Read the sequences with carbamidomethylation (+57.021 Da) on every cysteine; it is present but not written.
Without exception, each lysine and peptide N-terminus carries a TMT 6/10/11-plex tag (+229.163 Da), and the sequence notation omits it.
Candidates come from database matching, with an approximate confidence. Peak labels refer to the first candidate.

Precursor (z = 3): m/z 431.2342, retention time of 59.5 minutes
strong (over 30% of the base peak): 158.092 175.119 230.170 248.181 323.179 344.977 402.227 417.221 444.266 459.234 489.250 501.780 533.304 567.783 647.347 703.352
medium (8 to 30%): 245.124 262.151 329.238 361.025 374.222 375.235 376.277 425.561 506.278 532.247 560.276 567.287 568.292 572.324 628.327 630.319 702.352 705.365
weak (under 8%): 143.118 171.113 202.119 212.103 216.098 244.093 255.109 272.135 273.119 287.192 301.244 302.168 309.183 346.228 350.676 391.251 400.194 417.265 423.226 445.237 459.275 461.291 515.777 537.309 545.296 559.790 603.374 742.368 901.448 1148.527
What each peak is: 175.12 = y1 | 262.15 = y2 | 375.24 = y3 | 533.30 = y5 | 647.35 = y6 | 402.23 = y7++ | 287.19 = b1 | 374.22 = b2 | 489.25 = b3 | 323.18 = b4++ | 459.23 = b7++ | 515.78 = b8++ | 158.09 = y1-NH3 | 245.12 = y2-NH3 | 630.32 = y6-NH3 | 901.45 = y8-NH3 | 628.33 = b4-NH3 | 742.37 = b5-NH3 | 346.23 = a2 | 425.56 = p-NH3+++ | 143.12 = int. GL-CO | 171.11 = int. GL | 216.10 = int. NT | 255.11 = int. NTG-H2O | 272.14 = int. DR | 273.12 = int. NTG | 230.17 = tag ion
Top candidate: GSDRNTGLSR
Estimated confidence: firm, 99%
Elemental formula: C48[13C]4H91N18[15N]O19 | Monoisotopic mass: 1290.6843 Da | Matched intensity: 51% | Bond coverage: 8 of 9 | Source protein: Leiomodin-1 (LMOD1, P29536) | Organism: Homo sapiens

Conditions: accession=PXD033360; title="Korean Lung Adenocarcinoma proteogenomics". Source organism: Homo sapiens. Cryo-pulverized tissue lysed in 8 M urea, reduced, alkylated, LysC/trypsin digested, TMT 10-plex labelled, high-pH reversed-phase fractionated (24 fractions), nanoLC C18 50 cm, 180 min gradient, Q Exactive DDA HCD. The digesting enzyme was trypsin. Run on Q Exactive, fragmented with HCD.